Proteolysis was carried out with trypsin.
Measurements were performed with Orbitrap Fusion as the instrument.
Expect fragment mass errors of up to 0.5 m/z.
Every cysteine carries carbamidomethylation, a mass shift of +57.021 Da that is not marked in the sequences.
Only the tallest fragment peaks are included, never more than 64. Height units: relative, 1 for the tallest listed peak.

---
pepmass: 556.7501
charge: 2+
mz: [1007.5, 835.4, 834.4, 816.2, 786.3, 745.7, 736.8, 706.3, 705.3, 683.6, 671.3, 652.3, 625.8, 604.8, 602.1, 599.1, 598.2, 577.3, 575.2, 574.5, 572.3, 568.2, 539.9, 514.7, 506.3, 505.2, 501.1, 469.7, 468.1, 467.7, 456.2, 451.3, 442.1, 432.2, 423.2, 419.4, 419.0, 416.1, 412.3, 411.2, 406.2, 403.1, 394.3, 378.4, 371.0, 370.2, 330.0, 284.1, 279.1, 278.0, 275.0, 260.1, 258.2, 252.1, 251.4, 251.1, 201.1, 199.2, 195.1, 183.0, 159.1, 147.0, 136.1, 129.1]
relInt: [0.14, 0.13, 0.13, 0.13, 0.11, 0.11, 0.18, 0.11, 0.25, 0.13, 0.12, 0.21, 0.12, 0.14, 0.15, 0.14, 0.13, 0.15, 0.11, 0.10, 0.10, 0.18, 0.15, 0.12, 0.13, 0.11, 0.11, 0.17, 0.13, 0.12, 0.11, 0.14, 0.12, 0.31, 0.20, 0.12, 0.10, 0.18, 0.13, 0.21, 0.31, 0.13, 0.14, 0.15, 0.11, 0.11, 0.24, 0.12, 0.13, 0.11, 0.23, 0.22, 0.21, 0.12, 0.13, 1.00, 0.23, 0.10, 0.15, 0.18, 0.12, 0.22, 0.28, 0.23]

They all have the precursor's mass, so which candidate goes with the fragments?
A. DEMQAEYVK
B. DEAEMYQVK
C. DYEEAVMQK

C, that is, DYEEAVMQK. Ion matches (b and y): 2 for A, 1 for B and 7 for C.

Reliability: 99%
Fragment ions: 129.1 [y(1)-H2O]; 136.1 [imm. Y]; 147.0 [y(1)]; 251.1 [a(2)]; 275.0 [y(2)]; 279.1 [b(2)]; 406.2 [y(3)]; 505.2 [y(4)]; 705.3 [y(6)]; 706.3 [y(6) isotope]; 834.4 [y(7)]